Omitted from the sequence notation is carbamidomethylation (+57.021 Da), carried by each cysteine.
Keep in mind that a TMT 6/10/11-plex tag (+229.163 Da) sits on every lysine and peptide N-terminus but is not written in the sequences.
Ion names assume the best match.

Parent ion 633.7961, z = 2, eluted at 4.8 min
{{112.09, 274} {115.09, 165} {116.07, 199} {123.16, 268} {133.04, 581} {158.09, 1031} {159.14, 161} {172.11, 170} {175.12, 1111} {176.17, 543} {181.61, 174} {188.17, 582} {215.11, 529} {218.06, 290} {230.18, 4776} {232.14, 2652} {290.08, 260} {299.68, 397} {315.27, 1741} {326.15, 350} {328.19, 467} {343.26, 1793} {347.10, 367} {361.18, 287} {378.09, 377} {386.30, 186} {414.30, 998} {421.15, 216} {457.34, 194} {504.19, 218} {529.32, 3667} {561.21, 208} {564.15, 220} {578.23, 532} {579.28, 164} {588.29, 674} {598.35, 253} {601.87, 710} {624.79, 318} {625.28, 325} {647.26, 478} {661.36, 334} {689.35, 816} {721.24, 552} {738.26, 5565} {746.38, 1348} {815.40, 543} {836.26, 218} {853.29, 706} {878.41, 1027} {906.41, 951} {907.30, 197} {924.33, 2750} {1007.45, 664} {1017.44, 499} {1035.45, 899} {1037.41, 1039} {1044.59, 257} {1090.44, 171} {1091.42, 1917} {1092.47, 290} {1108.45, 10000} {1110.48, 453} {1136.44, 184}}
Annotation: 112.09 (immonium R-17) | 133.04 (immonium C(cam)) | 158.09 (y1-17) | 175.12 (y1) | 215.11 (y2-17) | 218.06 (internal CG) | 232.14 (y2) | 290.08 (internal CE) | 315.27 (a1) | 343.26 (b1) | 347.10 (internal ADC) | 361.18 (y3) | 378.09 (internal CGC) | 386.30 (a2) | 414.30 (b2) | 504.19 (y4-17) | 529.32 (b3) | 561.21 (y5-17) | 578.23 (y5) | 624.79 (precursor-18^2) | 625.28 (precursor-17^2) | 661.36 (a4) | 689.35 (b4) | 721.24 (y6-17) | 738.26 (y6) | 746.38 (b5) | 836.26 (y7-17) | 853.29 (y7) | 878.41 (a6) | 906.41 (b6) | 907.30 (y8-17) | 924.33 (y8) | 1007.45 (a7) | 1017.44 (b7-18) | 1035.45 (b7) | 1092.47 (b8)
Peptide candidates: {"IADCGCEGR": "99%"}
Modifications: only the fixed ones
Molecular formula: C46[13C]4H84N15[15N]O18S2
Calculated mass: 1265.5695 Da
Backbone bonds with an ion: 8 of 8
From protein: D-tagatose-1,6-bisphosphate aldolase subunit GatY (gatY, Q8X4R2)
Organism: Escherichia coli
Cleavage: one end was not made by the enzyme
Order not shown by the fragments: none

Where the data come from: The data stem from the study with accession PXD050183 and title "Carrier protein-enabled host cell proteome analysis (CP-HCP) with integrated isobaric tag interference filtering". The sample derives from Escherichia coli. Experimental condition: strain: DH5-alpha; material: cell lysate digest; medium: LB broth. Protease: trypsin. Fragmentation: HCD; instrument: Orbitrap Fusion.